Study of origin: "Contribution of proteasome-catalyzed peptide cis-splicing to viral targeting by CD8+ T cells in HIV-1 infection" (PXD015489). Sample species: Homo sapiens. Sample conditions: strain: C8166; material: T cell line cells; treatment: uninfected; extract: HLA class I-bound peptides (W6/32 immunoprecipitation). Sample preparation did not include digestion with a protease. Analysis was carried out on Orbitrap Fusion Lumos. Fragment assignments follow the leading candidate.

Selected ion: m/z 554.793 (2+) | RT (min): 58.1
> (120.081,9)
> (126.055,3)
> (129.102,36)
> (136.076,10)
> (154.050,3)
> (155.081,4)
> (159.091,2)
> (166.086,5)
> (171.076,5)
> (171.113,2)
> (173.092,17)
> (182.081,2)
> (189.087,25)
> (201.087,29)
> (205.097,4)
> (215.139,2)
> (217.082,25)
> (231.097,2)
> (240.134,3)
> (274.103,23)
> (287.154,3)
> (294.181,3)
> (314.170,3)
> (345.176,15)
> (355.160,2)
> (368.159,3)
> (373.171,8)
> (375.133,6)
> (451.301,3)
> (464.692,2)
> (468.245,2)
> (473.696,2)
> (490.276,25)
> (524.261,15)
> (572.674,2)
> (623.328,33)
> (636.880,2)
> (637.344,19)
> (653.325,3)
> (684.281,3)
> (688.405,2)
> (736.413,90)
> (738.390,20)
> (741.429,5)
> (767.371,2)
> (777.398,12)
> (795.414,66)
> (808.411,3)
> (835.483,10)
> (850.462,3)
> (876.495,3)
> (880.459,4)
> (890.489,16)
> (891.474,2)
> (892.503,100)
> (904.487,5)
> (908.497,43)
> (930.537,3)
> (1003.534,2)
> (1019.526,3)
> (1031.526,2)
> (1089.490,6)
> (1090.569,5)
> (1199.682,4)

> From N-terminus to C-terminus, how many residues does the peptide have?
9 amino acid residues.

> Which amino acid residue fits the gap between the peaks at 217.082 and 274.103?
A residue mass of 57.021, that of glycine (G), matches the observed gap of 57.021.

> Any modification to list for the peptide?
No modifications to list.

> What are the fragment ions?
205.097 → y1
368.159 → y2
524.261 → y3
623.328 → y4
736.413 → y5
835.483 → y6
892.503 → y7
217.082 → b2
274.103 → b3
373.171 → b4
741.429 → b7
904.487 → b8
1003.534 → y8-H2O
355.160 → b4-H2O
468.245 → b5-H2O
189.087 → a2
345.176 → a4
876.495 → a8
136.076 → imm(Y)
159.091 → imm(W)

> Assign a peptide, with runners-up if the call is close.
{"SEGVLVRYW": "secure"}

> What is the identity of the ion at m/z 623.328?
It is y4 at m/z 623.328: the last 4 residues (VRYW), charge 1+.

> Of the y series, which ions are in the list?
y1, y2, y3, y4, y5, y6 and y7.

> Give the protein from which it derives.
Probable E3 ubiquitin-protein ligase HECTD4 (HECTD4, Q9Y4D8), residues 2393 to 2401.

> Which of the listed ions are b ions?
b2, b3, b4, b7 and b8.